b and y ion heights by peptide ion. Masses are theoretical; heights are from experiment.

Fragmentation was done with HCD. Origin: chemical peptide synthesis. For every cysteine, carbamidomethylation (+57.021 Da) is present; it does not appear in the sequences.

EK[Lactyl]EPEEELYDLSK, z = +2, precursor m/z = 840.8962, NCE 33
147.113 35 y(1)
330.166 42 b(2)
459.209 22 b(3)
556.261 7 b(4)
611.796 21 y(10)^2
738.403 21 y(6)
867.446 14 y(7)
996.488 23 y(8)
1125.531 13 y(9)
1222.584 100 y(10)
1351.626 19 y(11)

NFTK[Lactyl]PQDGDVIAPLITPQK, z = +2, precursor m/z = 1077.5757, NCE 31
147.113 7 y(1)
262.119 59 b(2)
275.171 4 y(2)
363.166 21 b(3)
372.224 52 y(3)
473.272 31 y(4)
490.811 1 y(9)^2
538.238 1 b(9)^2
563.282 17 b(4)
586.356 6 y(5)
644.314 1 b(11)^2
660.335 1 b(5)
679.833 1 b(12)^2
699.440 1 y(6)
784.901 1 b(14)^2
796.438 100 y(15)^2
841.443 1 b(15)^2
867.530 34 y(8)
896.496 15 y(16)^2
903.421 1 b(7)
960.442 1 b(8)
980.614 13 y(9)
1075.469 1 b(9)
1079.682 10 y(10)
1174.537 3 b(10)
1194.709 2 y(11)
1251.731 14 y(12)
1287.622 2 b(11)
1358.659 2 b(12)
1366.758 15 y(13)
1455.711 1 b(13)
1494.816 2 y(14)
1568.796 1 b(14)
1591.869 84 y(15)
1681.880 1 b(15)
1791.985 2 y(16)
1893.033 1 y(17)

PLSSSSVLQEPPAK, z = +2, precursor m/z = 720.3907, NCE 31
147.113 29 y(1)
211.144 48 b(2)
218.150 13 y(2)
298.176 41 b(3)
315.203 14 y(3)
385.208 3 b(4)
412.255 100 y(4)
541.298 15 y(5)
559.272 7 b(6)
669.357 8 y(6)
771.425 1 b(8)
782.441 17 y(7)
881.509 13 y(8)
899.483 2 b(9)
968.541 13 y(9)
1028.526 4 b(10)
1055.573 15 y(10)
1125.579 1 b(11)
1142.605 20 y(11)
1222.631 1 b(12)
1229.637 74 y(12)
1293.668 3 b(13)
1342.721 17 y(13)

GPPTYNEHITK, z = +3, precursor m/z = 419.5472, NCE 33
147.113 86 y(1)
155.081 100 b(2)
248.160 29 y(2)
498.303 20 y(4)
551.780 10 y(9)^2
741.389 27 y(6)
904.452 25 y(7)
1005.500 27 y(8)

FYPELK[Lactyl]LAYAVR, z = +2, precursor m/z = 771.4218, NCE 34
175.119 18 y(1)
274.187 4 y(2)
311.139 7 b(2)
345.224 9 y(3)
408.192 1 b(3)
446.766 2 y(7)^2
503.308 2 y(8)^2
508.288 21 y(4)
537.234 1 b(4)
579.325 42 y(5)
616.356 48 y(10)^2
650.318 1 b(5)
692.409 58 y(6)
697.888 2 y(11)^2
892.525 53 y(7)
1005.609 65 y(8)
1134.652 33 y(9)
1231.704 100 y(10)

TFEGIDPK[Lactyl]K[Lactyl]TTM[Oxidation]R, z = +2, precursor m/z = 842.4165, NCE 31
175.119 29 y(1)
249.123 100 b(2)
322.154 3 y(2)
378.166 19 b(3)
423.202 17 y(3)
435.187 38 b(4)
462.745 4 y(6)^2
511.271 58 y(7)^2
524.250 34 y(4)
548.271 14 b(5)
568.784 14 y(8)^2
625.326 1 y(9)^2
653.837 1 y(10)^2
663.298 6 b(6)
718.359 3 y(11)^2
724.366 22 y(5)
791.893 1 y(12)^2
924.482 5 y(6)
960.467 1 b(8)
1021.535 99 y(7)
1136.562 50 y(8)
1160.583 1 b(9)
1249.646 8 y(9)
1306.667 20 y(10)
1362.679 1 b(11)
1435.710 10 y(11)

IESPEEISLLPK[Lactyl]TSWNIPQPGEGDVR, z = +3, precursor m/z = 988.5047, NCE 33
175.119 19 y(1)
243.134 53 b(2)
274.187 30 y(2)
330.166 6 b(3)
365.180 3 y(7)^2
477.736 3 y(9)^2
575.278 4 y(5)
685.304 4 b(6)
729.353 39 y(7)
857.411 8 y(8)
885.420 5 b(8)
954.464 100 y(9)
1067.548 5 y(10)
1181.591 7 y(11)
1454.702 6 y(13)

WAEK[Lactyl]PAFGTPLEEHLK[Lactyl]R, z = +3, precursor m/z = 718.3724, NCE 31
175.119 24 y(1)
258.124 47 b(2)
313.193 7 y(4)^2
342.671 2 b(5)^2
375.235 21 y(2)
378.190 8 b(6)^2
387.166 38 b(3)
442.235 6 y(6)^2
451.724 1 b(7)^2
488.319 9 y(3)
498.777 1 y(7)^2
547.304 60 y(8)^2
587.282 16 b(4)
597.828 2 y(9)^2
625.378 20 y(4)
626.338 5 y(10)^2
684.335 3 b(5)
699.872 25 y(11)^2
735.391 12 y(12)^2
754.421 15 y(5)
783.917 100 y(13)^2
833.399 2 b(14)^2
883.463 17 y(6)
883.975 16 y(14)^2
889.941 1 b(15)^2
902.441 1 b(7)
948.497 6 y(15)^2
959.462 2 b(8)
984.015 1 y(16)^2
996.547 11 y(7)
1060.510 5 b(9)
1093.600 87 y(8)
1157.563 1 b(10)
1194.648 9 y(9)
1251.669 26 y(10)
1270.647 1 b(11)
1398.738 11 y(11)
1469.775 5 y(12)
1566.828 5 y(13)

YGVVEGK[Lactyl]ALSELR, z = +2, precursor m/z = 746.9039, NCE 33
175.119 15 y(1)
221.092 54 b(2)
288.203 18 y(2)
320.160 52 b(3)
417.246 5 y(3)
419.229 5 b(4)
504.278 20 y(4)
548.271 3 b(5)
587.327 1 y(10)^2
617.362 17 y(5)
688.399 40 y(6)
876.446 1 b(8)
888.515 15 y(7)
945.536 91 y(8)
1074.579 100 y(9)
1076.562 15 b(10)
1173.647 56 y(10)
1272.716 4 y(11)
1329.737 7 y(12)

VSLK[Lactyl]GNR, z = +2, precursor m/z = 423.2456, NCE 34
175.119 24 y(1)
187.108 16 b(2)
273.653 7 y(4)^2
289.162 3 y(2)
330.195 10 y(5)^2
346.183 57 y(3)
373.711 1 y(6)^2
546.299 83 y(4)
659.383 63 y(5)
746.416 100 y(6)

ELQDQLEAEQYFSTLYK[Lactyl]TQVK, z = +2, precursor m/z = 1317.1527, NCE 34
147.113 48 y(1)
243.134 63 b(2)
371.193 47 b(3)
475.287 100 y(4)
614.278 39 b(5)
675.404 76 y(5)
727.362 45 b(6)
838.467 81 y(6)
951.551 47 y(7)
1052.599 54 y(8)
1139.631 86 y(9)
1286.699 94 y(10)
1449.762 71 y(11)

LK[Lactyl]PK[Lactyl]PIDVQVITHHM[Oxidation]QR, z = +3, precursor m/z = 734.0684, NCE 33
175.119 8 y(1)
294.140 1 y(4)^2
303.178 4 y(2)
314.207 43 b(2)
362.669 3 y(5)^2
411.260 4 b(3)
413.193 3 y(6)^2
450.213 8 y(3)
469.735 3 y(7)^2
519.269 2 y(8)^2
587.272 17 y(4)
611.376 3 b(4)
632.833 7 y(10)^2
690.346 8 y(11)^2
724.331 14 y(5)
746.888 4 y(12)^2
795.414 100 y(13)^2
825.378 21 y(6)
895.473 17 y(14)^2
938.463 19 y(7)
943.999 48 y(15)^2
949.514 5 b(15)^2
1037.531 13 y(8)
1163.667 2 b(9)
1165.589 16 y(9)
1264.658 9 y(10)
1379.685 9 y(11)
1492.769 1 y(12)
1589.822 34 y(13)